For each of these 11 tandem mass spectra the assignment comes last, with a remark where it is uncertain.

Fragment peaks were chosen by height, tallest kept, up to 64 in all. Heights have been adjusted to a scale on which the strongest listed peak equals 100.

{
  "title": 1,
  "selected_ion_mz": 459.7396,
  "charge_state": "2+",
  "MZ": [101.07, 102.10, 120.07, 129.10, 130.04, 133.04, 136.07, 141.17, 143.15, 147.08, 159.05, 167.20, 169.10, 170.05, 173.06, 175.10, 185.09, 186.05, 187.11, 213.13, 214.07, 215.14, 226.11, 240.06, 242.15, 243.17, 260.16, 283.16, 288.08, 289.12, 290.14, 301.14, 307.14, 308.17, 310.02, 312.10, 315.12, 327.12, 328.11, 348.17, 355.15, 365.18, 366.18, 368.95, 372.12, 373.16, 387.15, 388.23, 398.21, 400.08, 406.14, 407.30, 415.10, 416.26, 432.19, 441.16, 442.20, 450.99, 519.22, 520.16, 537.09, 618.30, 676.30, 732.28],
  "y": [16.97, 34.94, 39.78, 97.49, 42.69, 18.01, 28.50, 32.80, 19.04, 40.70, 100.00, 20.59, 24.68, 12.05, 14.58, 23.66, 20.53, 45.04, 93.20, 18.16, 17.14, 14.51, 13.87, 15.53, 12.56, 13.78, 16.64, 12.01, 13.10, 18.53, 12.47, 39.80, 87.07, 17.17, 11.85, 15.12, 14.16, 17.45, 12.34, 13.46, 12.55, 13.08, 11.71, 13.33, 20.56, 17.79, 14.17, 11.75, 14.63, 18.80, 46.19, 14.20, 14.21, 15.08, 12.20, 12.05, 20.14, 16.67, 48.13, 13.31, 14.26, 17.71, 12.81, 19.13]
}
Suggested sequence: DANVLVC[Carbamidomethyl]K, probability 99%
Monoisotopic mass: 917.4641 Da | Precursor error: +0.6 ppm | Matched intensity: 45% | Bond coverage: 6 of 7 | Observed mass: 917.465 Da
Annotated peaks: y1-H2O at 129.10; y1 at 147.08; a2 at 159.05; b2-H2O at 169.10; b2 at 187.11; y4(2+) at 260.16; y2-H2O at 289.12; b3 at 301.14; y2 at 307.14; b4 at 400.08; y3 at 406.14; y3 M+1 at 407.30; y4 at 519.22; y4 M+1 at 520.16; y5 at 618.30; y6 at 732.28

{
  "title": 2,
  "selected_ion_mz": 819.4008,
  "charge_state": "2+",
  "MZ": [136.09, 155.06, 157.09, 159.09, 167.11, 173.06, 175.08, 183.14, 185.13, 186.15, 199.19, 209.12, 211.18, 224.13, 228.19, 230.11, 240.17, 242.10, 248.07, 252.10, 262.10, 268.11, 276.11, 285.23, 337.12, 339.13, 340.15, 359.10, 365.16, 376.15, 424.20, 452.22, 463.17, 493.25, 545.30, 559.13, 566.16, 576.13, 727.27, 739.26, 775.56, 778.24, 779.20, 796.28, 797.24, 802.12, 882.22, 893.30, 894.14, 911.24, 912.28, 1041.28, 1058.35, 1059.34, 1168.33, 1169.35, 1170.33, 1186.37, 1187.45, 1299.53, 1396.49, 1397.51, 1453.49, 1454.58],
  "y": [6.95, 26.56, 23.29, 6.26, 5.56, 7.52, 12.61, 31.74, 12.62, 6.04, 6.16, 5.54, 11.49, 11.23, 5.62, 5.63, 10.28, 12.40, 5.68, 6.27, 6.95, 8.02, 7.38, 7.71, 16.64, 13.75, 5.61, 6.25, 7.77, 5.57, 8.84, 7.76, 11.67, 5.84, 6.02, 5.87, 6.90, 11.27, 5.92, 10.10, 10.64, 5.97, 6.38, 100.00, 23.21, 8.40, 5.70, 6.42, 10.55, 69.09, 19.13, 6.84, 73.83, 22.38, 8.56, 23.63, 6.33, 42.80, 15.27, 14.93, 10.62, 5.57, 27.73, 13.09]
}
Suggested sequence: SPGPIQFN[Deamidated]GYLSNSR, probability 99%
Monoisotopic mass: 1636.7845 Da | Precursor error: +1.5 ppm | Matched intensity: 74% | Bond coverage: 13 of 14 | Observed mass: 1636.787 Da
Annotated peaks: immonium Y at 136.09; a2 or y1-H2O at 157.09; b2-H2O at 167.11; y1 at 175.08; b2 at 185.13; b3-H2O at 224.13; b3 at 242.10; y2 at 262.10; b4 at 339.13; y3-NH3 at 359.10; y3 at 376.15; a5 at 424.20; b5 at 452.22; y4 at 463.17; y5-NH3 at 559.13; y5 at 576.13; b7 at 727.27; y6 at 739.26; y7-H2O at 778.24; y7-NH3 at 779.20; y7 at 796.28; y7 M+1 at 797.24; b9-NH3 at 882.22; y8-H2O at 893.30; y8 at 911.24; y8 M+1 at 912.28; y9-NH3 at 1041.28; y9 at 1058.35; y9 M+1 at 1059.34; y10-H2O at 1168.33; y10-NH3 at 1169.35; y10-NH3 M+1 at 1170.33; y10 at 1186.37; y10 M+1 at 1187.45; y11 at 1299.53; y12 at 1396.49; y12 M+1 at 1397.51; y13 at 1453.49; y13 M+1 at 1454.58

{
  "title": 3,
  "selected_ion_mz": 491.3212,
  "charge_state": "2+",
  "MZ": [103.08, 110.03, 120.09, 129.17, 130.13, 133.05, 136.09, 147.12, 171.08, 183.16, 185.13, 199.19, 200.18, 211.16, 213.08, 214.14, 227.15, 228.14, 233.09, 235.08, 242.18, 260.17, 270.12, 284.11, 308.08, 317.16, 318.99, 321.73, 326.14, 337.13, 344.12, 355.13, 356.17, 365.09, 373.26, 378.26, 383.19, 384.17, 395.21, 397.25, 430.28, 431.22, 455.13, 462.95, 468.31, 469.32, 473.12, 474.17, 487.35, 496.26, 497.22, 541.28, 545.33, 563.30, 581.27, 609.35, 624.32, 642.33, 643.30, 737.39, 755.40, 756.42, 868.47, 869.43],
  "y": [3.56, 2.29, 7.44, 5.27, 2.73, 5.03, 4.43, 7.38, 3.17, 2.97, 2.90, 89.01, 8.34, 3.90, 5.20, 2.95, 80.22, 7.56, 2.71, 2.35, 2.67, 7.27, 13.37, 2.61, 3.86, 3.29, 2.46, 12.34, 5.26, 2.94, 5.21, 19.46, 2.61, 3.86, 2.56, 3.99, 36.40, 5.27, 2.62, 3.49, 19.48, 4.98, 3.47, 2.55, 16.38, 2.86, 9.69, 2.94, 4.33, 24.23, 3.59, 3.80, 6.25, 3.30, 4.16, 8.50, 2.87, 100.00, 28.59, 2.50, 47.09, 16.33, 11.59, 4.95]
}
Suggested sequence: ILIPN[Deamidated]GLIK, probability 99%
Monoisotopic mass: 980.6270 Da | Precursor error: +0.8 ppm | Matched intensity: 63% | Bond coverage: 8 of 8 | Observed mass: 980.628 Da
Annotated peaks: y1-H2O at 129.17; y1 at 147.12; a2 at 199.19; b2 at 227.15; y2-H2O at 242.18; y2 at 260.17; y6(2+) at 321.73; y3 at 373.26; y4 at 430.28; y4 M+1 at 431.22; y5 at 545.33; b6 at 609.35; y6-H2O at 624.32; y6 at 642.33; y6 M+1 at 643.30; y7-H2O at 737.39; y7 at 755.40; y7 M+1 at 756.42; y8 at 868.47; y8 M+1 at 869.43

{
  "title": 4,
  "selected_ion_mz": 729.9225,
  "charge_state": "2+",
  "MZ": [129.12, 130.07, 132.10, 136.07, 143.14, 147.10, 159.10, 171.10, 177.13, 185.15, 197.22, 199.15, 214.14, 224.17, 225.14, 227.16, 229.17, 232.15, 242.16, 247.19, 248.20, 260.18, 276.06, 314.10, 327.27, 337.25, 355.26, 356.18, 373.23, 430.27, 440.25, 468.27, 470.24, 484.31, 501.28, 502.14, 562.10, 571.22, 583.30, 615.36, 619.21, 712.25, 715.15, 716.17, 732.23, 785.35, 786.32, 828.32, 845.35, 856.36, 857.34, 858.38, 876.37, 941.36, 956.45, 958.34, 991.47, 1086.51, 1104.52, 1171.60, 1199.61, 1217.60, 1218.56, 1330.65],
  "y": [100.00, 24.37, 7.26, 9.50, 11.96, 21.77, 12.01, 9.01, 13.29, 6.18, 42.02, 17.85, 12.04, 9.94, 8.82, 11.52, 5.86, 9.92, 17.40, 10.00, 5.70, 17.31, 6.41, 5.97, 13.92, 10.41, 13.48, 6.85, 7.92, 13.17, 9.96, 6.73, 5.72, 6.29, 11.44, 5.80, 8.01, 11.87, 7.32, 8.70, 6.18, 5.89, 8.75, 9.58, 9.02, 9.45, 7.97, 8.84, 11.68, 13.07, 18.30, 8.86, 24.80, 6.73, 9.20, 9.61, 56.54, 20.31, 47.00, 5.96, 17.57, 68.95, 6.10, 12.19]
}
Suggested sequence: KILIDC[Carbamidomethyl]TNAGLIK, probability 99%
Monoisotopic mass: 1457.8276 Da | Precursor error: +2.0 ppm | Matched intensity: 60% | Bond coverage: 11 of 12 | Observed mass: 1457.830 Da
Annotated peaks: y1-H2O at 129.12; y1 at 147.10; a2 at 214.14; b2-H2O at 224.17; b2 at 242.16; y2 at 260.18; a3 at 327.27; b3-H2O at 337.25; b3 at 355.26; y3 at 373.23; y4 at 430.27; a4 at 440.25; b4 at 468.27; y5-NH3 at 484.31; y5 at 501.28; b5 at 583.30; y6 at 615.36; y8 at 876.37; b8-NH3 at 941.36; b8 at 958.34; y9 at 991.47; b10 at 1086.51; y10 at 1104.52; a11 at 1171.60; b11 at 1199.61; y11 at 1217.60; y11 M+1 at 1218.56; y12 at 1330.65

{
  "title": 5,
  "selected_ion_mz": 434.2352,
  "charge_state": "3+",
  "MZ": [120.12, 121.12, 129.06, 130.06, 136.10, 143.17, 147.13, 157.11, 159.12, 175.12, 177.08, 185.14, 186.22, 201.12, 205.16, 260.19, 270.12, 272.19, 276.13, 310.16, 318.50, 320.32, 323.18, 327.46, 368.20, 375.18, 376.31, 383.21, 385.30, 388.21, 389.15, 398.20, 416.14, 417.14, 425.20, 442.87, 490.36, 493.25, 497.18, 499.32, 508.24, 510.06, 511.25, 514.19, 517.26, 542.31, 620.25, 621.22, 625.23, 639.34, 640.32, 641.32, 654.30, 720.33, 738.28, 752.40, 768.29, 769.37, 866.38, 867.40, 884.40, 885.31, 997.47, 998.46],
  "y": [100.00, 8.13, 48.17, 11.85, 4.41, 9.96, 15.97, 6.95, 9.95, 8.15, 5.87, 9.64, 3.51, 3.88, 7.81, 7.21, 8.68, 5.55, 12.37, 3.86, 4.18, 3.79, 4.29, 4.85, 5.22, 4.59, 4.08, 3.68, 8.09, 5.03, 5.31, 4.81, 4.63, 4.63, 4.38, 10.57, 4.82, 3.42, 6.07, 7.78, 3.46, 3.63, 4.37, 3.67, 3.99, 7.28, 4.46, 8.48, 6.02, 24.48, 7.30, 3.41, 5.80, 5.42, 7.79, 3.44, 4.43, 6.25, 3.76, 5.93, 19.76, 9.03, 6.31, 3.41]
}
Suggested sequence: FGVIN[Deamidated]DHEKLK, probability 99%
Monoisotopic mass: 1299.6823 Da | Precursor error: +1.1 ppm | Matched intensity: 50% | Bond coverage: 9 of 10 | Observed mass: 1299.684 Da
Annotated peaks: immonium F at 120.12; y1-H2O at 129.06; y1 at 147.13; a2 at 177.08; b2 at 205.16; y2 at 260.19; a3 at 276.13; y6(2+) or y10(3+) at 385.30; y3 at 388.21; y7(2+) at 442.87; y4 at 517.26; y5 at 654.30; y6-NH3 at 752.40; y6 at 769.37; y7 at 884.40; y7 M+1 at 885.31; y8 at 997.47; y8 M+1 at 998.46

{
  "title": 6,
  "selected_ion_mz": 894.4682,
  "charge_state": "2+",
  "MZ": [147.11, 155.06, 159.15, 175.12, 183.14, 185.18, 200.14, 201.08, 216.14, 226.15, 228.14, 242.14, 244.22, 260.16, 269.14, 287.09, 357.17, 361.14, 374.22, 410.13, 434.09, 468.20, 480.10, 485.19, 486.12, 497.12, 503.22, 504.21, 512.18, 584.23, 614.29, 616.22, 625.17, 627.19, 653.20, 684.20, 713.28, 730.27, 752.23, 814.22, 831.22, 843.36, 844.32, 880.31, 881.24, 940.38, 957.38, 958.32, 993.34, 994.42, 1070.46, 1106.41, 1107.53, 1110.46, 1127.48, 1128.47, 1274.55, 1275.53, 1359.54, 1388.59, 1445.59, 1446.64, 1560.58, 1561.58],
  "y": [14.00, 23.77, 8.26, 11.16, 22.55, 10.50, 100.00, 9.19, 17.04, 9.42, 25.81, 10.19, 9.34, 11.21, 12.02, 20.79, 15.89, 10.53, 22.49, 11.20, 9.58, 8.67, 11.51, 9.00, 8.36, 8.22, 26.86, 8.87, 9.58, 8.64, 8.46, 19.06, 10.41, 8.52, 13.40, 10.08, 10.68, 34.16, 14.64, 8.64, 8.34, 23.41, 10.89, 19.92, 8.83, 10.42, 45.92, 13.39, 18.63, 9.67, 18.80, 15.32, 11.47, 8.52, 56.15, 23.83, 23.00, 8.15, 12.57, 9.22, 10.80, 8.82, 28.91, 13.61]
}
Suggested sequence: NIN[Deamidated]GNFGLNLNIENLK, probability 95%
Monoisotopic mass: 1786.9214 Da | Precursor error: +0.3 ppm | Matched intensity: 61% | Bond coverage: 14 of 15 | Observed mass: 1786.922 Da
Annotated peaks: y1 at 147.11; a2 at 200.14; b2 at 228.14; y2-H2O at 242.14; y2 at 260.16; y3 at 374.22; y4-H2O at 485.19; b5-NH3 at 497.12; y4 at 503.22; y4 M+1 at 504.21; y5 at 616.22; y6-NH3 at 713.28; y6 at 730.27; b8-NH3 at 814.22; b8 at 831.22; y7 at 843.36; y7 M+1 at 844.32; y8-NH3 at 940.38; y8 at 957.38; y8 M+1 at 958.32; y9 at 1070.46; y10-NH3 at 1110.46; y10 at 1127.48; y10 M+1 at 1128.47; y11 at 1274.55; y11 M+1 at 1275.53; y12 at 1388.59; y13 at 1445.59; y13 M+1 at 1446.64; y14 at 1560.58; y14 M+1 at 1561.58

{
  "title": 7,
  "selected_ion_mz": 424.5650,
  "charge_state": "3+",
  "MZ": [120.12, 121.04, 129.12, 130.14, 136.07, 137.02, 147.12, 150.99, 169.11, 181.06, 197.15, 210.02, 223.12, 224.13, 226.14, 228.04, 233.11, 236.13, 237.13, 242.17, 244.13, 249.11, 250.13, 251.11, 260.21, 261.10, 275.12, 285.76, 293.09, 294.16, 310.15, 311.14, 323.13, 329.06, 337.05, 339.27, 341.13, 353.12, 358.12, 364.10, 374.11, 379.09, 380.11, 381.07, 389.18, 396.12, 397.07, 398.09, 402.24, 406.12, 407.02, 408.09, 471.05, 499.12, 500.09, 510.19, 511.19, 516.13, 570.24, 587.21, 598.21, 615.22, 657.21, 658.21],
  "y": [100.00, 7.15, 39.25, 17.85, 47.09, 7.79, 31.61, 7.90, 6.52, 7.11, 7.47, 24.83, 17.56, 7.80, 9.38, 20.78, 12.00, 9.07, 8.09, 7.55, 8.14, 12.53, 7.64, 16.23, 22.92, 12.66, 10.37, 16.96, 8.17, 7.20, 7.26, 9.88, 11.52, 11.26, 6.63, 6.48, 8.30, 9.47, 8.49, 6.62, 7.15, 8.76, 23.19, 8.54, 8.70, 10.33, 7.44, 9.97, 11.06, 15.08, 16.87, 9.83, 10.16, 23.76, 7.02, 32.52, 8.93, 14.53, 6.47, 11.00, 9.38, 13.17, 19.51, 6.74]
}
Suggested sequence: KLC[Carbamidomethyl]NVFSYIK, probability 99%
Monoisotopic mass: 1270.6744 Da | Precursor error: -0.9 ppm | Matched intensity: 45% | Bond coverage: 6 of 9 | Observed mass: 1270.673 Da
Annotated peaks: immonium F at 120.12; y1-H2O at 129.12; immonium Y at 136.07; y1 at 147.12; y2 at 260.21; y5(2+) at 329.06; a3 at 374.11; b3 at 402.24; y3-NH3 at 406.12; b4-NH3 at 499.12; b4-NH3 M+1 at 500.09; y4 at 510.19; y4 M+1 at 511.19; b4 at 516.13; b5 at 615.22; y5 at 657.21; y5 M+1 at 658.21

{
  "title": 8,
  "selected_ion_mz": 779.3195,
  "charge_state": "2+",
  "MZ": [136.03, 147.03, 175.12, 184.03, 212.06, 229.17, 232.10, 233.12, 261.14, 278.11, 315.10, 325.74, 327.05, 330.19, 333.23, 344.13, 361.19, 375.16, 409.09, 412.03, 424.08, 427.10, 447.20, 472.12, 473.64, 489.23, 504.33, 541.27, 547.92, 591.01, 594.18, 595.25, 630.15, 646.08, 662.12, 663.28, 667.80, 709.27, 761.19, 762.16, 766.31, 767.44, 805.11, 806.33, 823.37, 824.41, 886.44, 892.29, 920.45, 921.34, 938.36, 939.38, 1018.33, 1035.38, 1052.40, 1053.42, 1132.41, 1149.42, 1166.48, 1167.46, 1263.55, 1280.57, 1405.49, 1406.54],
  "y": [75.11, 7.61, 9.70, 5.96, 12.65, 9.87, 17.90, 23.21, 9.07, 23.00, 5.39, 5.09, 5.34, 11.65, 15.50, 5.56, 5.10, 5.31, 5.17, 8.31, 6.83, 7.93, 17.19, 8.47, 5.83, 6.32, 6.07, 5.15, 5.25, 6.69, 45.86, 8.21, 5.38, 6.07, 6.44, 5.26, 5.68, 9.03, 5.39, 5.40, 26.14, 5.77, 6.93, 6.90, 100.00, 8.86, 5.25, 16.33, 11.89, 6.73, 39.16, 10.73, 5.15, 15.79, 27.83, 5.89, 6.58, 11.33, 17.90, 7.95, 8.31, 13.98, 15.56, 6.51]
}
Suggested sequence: YNNNNN[Deamidated]GGDFNTGR, probability 99%
Monoisotopic mass: 1556.6240 Da | Precursor error: +0.3 ppm | Matched intensity: 59% | Bond coverage: 12 of 13 | Observed mass: 1556.624 Da
Annotated peaks: y1 at 175.12; y2 at 232.10; b2-NH3 at 261.14; b2 at 278.11; y3-H2O at 315.10; y3 at 333.23; b3-NH3 at 375.16; y8(2+) at 412.03; y4 at 447.20; b4-NH3 at 489.23; y5 at 594.18; y5 M+1 at 595.25; y6 at 709.27; y7 at 766.31; y7 M+1 at 767.44; y8 at 823.37; y8 M+1 at 824.41; y9-H2O at 920.45; y9 at 938.36; y9 M+1 at 939.38; y10-NH3 at 1035.38; y10 at 1052.40; y10 M+1 at 1053.42; y11-NH3 at 1149.42; y11 at 1166.48; y11 M+1 at 1167.46; y12-NH3 at 1263.55; y12 at 1280.57

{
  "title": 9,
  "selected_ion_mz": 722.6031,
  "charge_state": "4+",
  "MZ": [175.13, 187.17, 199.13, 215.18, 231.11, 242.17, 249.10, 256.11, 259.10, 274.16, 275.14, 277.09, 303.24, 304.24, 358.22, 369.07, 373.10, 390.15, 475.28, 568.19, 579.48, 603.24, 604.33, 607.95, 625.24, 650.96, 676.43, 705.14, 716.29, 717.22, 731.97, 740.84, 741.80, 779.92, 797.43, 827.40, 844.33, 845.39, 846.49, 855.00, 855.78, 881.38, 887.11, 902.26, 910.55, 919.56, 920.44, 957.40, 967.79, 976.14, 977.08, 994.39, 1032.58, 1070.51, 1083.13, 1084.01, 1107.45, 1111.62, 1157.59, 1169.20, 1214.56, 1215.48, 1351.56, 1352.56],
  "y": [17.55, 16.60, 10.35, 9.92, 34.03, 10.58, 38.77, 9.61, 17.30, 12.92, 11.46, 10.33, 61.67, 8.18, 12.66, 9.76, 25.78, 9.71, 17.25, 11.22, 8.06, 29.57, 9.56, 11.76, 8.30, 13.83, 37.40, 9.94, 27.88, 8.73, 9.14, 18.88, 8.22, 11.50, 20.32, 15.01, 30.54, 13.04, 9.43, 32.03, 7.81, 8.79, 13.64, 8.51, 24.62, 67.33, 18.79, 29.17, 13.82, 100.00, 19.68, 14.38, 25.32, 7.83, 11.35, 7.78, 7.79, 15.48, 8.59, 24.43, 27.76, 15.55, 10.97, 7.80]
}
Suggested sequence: EFNC[Carbamidomethyl]N[Deamidated]GTIIEDIEHGSIIQLQGDKR, probability 98%
Monoisotopic mass: 2886.3818 Da | Precursor error: +0.5 ppm | Matched intensity: 70% | Bond coverage: 21 of 24 | Observed mass: 2886.383 Da
Annotated peaks: y1 at 175.13; a2 at 249.10; b2-H2O at 259.10; b2 at 277.09; y2 at 303.24; b3-H2O at 373.10; y4 at 475.28; y10(2+) at 579.48; y5 at 603.24; y5 M+1 at 604.33; y12(2+) at 676.43; b6-H2O at 705.14; y6 at 716.29; y6 M+1 at 717.22; y13-H2O(2+) at 731.97; y13(2+) at 740.84; y21(3+) at 779.92; y14(2+) at 797.43; y7 at 844.33; y7 M+1 at 845.39; y15(2+) at 855.00; y16-H2O(2+) at 910.55; y16(2+) at 919.56; y8 at 957.40; y17(2+) at 976.14; y18(2+) at 1032.58; y9 at 1070.51; y19(2+) at 1083.13; y20(2+) at 1111.62; y10 at 1157.59; y21(2+) at 1169.20; y11 at 1214.56; y11 M+1 at 1215.48; y12 at 1351.56; y12 M+1 at 1352.56

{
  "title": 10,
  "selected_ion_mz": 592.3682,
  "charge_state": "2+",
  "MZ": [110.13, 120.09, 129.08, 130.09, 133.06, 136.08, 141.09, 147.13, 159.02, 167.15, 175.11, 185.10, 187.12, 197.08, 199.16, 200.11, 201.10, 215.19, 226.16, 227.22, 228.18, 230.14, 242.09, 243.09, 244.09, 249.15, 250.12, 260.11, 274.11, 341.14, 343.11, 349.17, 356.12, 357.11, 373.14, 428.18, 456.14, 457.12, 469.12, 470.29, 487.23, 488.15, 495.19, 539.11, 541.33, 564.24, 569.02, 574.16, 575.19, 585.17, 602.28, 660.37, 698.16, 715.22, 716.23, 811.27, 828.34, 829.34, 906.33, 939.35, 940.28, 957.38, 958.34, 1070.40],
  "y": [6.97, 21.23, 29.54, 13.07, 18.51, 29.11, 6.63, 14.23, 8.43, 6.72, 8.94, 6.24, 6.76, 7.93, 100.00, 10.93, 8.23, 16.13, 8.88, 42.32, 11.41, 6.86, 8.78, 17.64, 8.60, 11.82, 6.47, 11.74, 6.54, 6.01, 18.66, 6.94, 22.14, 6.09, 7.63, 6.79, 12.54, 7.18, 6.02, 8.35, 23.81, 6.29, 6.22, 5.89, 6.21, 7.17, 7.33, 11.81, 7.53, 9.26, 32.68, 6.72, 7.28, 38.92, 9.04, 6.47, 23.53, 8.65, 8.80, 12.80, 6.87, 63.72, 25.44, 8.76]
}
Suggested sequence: IIEILN[Deamidated]NIIK, probability 80%; or IIEILNN[Deamidated]IIK, probability 20%
Observed mass: 1182.722 Da
Annotated peaks for the first candidate: y1-H2O at 129.08; y1 at 147.13; a2 at 199.16; b2 at 227.22; y2-H2O at 242.09; y2-NH3 at 243.09; y2 at 260.11; b3 at 356.12; b3 M+1 at 357.11; y3 at 373.14; y4-NH3 or y8-H2O(2+) at 470.29; y4 at 487.23; y4 M+1 at 488.15; b5-H2O at 564.24; y5-NH3 at 585.17; y5 at 602.28; y6 at 715.22; y6 M+1 at 716.23; b7 at 811.27; y7 at 828.34; y7 M+1 at 829.34; b8-H2O at 906.33; y8 at 957.38; y8 M+1 at 958.34; y9 at 1070.40

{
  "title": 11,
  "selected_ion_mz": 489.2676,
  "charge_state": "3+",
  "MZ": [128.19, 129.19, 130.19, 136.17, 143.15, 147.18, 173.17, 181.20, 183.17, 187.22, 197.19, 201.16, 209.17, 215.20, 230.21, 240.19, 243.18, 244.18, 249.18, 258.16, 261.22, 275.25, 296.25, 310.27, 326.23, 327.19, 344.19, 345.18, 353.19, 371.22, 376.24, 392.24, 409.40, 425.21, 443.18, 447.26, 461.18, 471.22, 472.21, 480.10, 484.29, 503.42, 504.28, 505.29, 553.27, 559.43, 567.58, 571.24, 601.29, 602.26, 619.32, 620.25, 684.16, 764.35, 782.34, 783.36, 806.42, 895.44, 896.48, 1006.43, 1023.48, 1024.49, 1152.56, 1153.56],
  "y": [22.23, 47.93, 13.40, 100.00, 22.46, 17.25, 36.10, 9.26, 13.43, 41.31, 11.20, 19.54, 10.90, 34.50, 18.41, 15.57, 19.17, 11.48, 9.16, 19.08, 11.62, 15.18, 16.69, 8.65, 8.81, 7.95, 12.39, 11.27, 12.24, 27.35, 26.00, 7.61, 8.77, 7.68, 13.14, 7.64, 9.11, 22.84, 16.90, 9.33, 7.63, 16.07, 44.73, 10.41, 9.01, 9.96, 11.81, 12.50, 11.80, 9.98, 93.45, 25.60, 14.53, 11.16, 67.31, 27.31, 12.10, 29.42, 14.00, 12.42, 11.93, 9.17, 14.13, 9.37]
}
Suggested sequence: VTLEQLYN[Deamidated]GATKK, probability 99%
Monoisotopic mass: 1464.7824 Da | Precursor error: -1.0 ppm | Matched intensity: 59% | Bond coverage: 12 of 12 | Observed mass: 1464.781 Da
Annotated peaks: immonium Y at 136.17; y1 at 147.18; a2 at 173.17; b2-H2O at 183.17; b2 at 201.16; y2-NH3 at 258.16; y2 at 275.25; b3-H2O at 296.25; y6(2+) at 310.27; y3 at 376.24; b4-H2O at 425.21; b4 at 443.18; y4 at 447.26; y9-H2O(2+) at 503.42; y5 at 504.28; y5 M+1 at 505.29; b5-H2O at 553.27; b5 at 571.24; y6-H2O at 601.29; y6 at 619.32; y6 M+1 at 620.25; y12(2+) at 684.16; y7-H2O at 764.35; y7 at 782.34; y7 M+1 at 783.36; y8 at 895.44; y8 M+1 at 896.48; y9 at 1023.48; y9 M+1 at 1024.49; y10 at 1152.56; y10 M+1 at 1153.56

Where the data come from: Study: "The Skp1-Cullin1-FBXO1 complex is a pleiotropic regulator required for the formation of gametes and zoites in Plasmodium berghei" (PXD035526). Species sampled: Plasmodium berghei anka. The study examines the role of the SKP1/Cullin1/FBXO1 E3 ubiquitin ligase complex across Plasmodium berghei development. These runs are anti-HA co-immunoprecipitations of HA-tagged complex components (for example RBX1, SKP1, FBXO1, FBXL2, CDPK1) from purified gametocytes or ookinetes, compared with untagged wild-type controls, to identify interacting proteins. Formaldehyde-fixed parasites lysed in RIPA, anti-HA magnetic bead immunoprecipitation, on-bead urea reduction/alkylation and trypsin digestion, C18 desalting; nanoLC-ESI-MS/MS DDA on Q Exactive Plus or Orbitrap Fusion Lumos, 90 min C18 gradient. Fragment tolerance: 0.5 m/z.